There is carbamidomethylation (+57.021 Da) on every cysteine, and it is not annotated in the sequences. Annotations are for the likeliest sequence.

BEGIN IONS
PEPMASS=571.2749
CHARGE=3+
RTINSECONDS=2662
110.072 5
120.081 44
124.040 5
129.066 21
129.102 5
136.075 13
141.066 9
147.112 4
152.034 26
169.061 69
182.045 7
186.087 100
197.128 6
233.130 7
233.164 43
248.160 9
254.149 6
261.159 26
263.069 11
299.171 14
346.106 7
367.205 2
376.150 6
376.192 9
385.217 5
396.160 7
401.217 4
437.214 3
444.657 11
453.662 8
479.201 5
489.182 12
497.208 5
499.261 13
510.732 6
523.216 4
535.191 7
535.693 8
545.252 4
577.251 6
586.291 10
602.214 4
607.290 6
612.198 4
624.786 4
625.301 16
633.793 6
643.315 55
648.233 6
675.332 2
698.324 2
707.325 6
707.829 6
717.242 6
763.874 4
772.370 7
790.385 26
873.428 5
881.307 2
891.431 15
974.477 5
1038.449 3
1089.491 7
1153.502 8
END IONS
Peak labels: 147.112 y1 | 248.160 y2 | 385.217 y3 | 499.261 y5 | 586.291 y6 | 643.315 y7 | 790.385 y8 | 891.431 y9 | 1153.502 y11 | 577.251 y11++ | 633.793 y12++ | 707.325 y13++ | 763.874 y14++ | 186.087 b2 | 299.171 b3 | 129.102 y1-H2O | 367.205 y3-H2O | 625.301 y7-H2O | 772.370 y8-H2O | 873.428 y9-H2O | 437.214 y9-H2O++ | 510.732 y10-H2O++ | 1089.491 y11-CH4SO | 545.252 y11-CH4SO++ | 624.786 y12-H2O++ | 675.332 y13-CH4SO++ | 698.324 y13-H2O++ | 169.061 b2-NH3 | 233.164 int IF-CO | 261.159 int IF | 263.069 int DM(+15.99) | 396.160 int M(+15.99)TF | 110.072 imm. H | 120.081 imm. F | 707.829 y13++ isotope
Assignment: GQIFLDM(+15.99)TFGSGGHTK
ID confidence: 99%
Modified residues: oxidation on M7; Mass error: -0.4 ppm; Intensity explained: 71%; Backbone bonds with an ion: 12 of 15; Neutral mass: 1710.803 Da; Residues the ladder does not order: G1-Q2, D6-M7

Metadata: The origin of the sample is Homo sapiens. The proteins had been digested by trypsin. How were the ions fragmented? By HCD.